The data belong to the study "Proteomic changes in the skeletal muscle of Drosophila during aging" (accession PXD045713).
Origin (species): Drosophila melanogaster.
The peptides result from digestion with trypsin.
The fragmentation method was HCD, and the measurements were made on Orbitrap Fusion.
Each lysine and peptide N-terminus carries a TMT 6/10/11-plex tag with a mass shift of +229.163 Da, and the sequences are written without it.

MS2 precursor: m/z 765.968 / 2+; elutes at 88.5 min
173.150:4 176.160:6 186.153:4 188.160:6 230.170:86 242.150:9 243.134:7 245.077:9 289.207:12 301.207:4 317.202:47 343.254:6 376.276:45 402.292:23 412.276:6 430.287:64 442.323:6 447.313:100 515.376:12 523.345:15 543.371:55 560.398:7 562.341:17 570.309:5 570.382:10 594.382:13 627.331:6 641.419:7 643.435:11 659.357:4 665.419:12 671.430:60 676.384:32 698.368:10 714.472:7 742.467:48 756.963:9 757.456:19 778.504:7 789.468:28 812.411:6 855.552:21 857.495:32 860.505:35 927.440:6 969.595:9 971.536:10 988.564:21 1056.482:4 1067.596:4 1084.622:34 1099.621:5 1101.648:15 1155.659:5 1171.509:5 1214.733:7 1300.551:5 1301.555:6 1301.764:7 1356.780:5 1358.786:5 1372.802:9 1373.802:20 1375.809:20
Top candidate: SLLQALNDAK (very high)
Modified residues: only the fixed ones
Theoretical neutral mass: 1529.9183 Da
Share of listed intensity explained: 75%
Bond coverage: 9 of 9
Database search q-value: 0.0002
From protein: Dynein heavy chain, cytoplasmic (Dhc64C, P37276)
Position in protein: 3734-3743
Ion assignments: 230.17 = cleaved tag, 242.15 = int(LQ), 289.21 = a1, 317.20 = b1, 376.28 = y1, 402.29 = a2, 412.28 = b2-H2O, 430.29 = b2, 447.31 = y2, 515.38 = a3, 543.37 = b3, 562.34 = y3, 643.44 = a4, 659.36 = y4-NH3, 671.43 = b4, 676.38 = y4, 714.47 = a5, 742.47 = b5, 756.96 = parent-H2O++, 757.46 = parent-NH3++, 789.47 = y5, 855.55 = b6, 860.51 = y6, 969.60 = b7, 971.54 = y7-NH3, 988.56 = y7, 1067.60 = b8-NH3, 1084.62 = b8, 1101.65 = y8, 1155.66 = b9, 1214.73 = y9